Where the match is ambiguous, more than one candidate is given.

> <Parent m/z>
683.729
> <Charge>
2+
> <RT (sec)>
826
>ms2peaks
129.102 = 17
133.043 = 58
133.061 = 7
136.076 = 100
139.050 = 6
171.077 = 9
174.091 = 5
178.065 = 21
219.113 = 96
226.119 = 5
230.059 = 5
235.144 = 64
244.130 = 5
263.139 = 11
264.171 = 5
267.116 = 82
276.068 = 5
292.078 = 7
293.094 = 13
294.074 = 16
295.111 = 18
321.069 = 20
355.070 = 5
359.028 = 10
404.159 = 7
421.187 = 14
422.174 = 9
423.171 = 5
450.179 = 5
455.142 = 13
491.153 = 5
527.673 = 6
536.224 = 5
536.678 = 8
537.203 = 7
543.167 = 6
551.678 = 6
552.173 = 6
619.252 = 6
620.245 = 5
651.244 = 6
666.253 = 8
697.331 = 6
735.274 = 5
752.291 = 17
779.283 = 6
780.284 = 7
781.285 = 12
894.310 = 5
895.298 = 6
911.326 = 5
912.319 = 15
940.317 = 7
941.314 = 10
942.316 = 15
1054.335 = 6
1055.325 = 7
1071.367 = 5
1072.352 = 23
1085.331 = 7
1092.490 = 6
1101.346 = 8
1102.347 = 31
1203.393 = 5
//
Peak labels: immonium C(cam) (133.04) | y(1) (133.06) | immonium Y (136.08) | internal DK (244.13) | a(2) (267.12) | y(2)-NH3 (276.07) | internal MC(cam) (292.08) | y(2) (293.09) | b(2) (295.11) | internal C(cam)C(cam) (321.07) | y(3)-NH3 (404.16) | y(3) (421.19) | b(3) (455.14) | y(8)-H2O^2 (527.67) | y(8)^2 (536.68) | y(5)-H2O (619.25) | y(6) (752.29) | y(7)-H2O (894.31) | y(7)-NH3 (895.30) | y(7) (912.32) | y(8)-H2O (1054.34) | y(8)-NH3 (1055.33) | y(8) (1072.35) | y(9) (1203.39)
Putative IDs:
1. YMC(cam)C(cam)N(deam)TDKC(cam)N [90%]
Chemical formula: C51H79N15O21S4; Explained intensity: 48%; Cleavages seen: 7 of 9; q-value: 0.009; From protein: Cytotoxin 2 (P01469); Location: 51-60; Order not shown by the fragments: N5-D7

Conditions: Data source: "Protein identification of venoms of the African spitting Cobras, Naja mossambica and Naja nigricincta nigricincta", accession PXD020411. Species listed for the study: Naja mossambica and Naja nigricincta nigricincta. Sample conditions: material: venom; extract: unstained SDS-PAGE, in-gel trypsin digestion; method: DDA re-run with precursor exclusion list. Enzymatic digestion was performed using trypsin.